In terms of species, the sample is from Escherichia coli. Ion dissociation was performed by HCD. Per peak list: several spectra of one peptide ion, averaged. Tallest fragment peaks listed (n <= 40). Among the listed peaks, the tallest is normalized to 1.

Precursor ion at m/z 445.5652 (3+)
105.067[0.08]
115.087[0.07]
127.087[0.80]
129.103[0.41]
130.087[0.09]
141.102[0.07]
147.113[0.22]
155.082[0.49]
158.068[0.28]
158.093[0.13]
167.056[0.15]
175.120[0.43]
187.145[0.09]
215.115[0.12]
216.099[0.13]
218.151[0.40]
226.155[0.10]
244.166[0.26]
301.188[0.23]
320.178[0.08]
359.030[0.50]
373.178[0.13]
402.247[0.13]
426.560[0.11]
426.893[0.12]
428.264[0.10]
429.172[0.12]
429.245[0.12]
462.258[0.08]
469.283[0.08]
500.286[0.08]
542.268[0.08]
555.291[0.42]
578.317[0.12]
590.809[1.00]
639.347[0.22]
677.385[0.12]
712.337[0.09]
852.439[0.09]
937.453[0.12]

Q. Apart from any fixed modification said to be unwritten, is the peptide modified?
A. Yes. Present: oxidation on P9.

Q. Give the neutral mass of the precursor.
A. 1333.674 Da. Working: subtract the proton mass 1.00728 from the m/z, then multiply by 3.

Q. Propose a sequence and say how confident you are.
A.
1. GPAGERGAP[+15.9949]GPAGPK	85%
2. GPAGERGAPGP[+15.9949]AGPK	10%

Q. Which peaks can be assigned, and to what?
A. a(2) = 127.087, y(1)-H2O = 129.103, y(1)-NH3 = 130.087, y(1) = 147.113, b(2) = 155.082, y(2)-H2O = 226.155, y(2) = 244.166, y(3) = 301.188, y(7) 2+ = 320.178, y(14) 3+ = 426.560, y(14) 3+ 13C = 426.893, y(10) 2+ = 462.258, y(5) = 469.283, y(12) 2+ = 555.291, y(13) 2+ = 590.809, y(7) = 639.347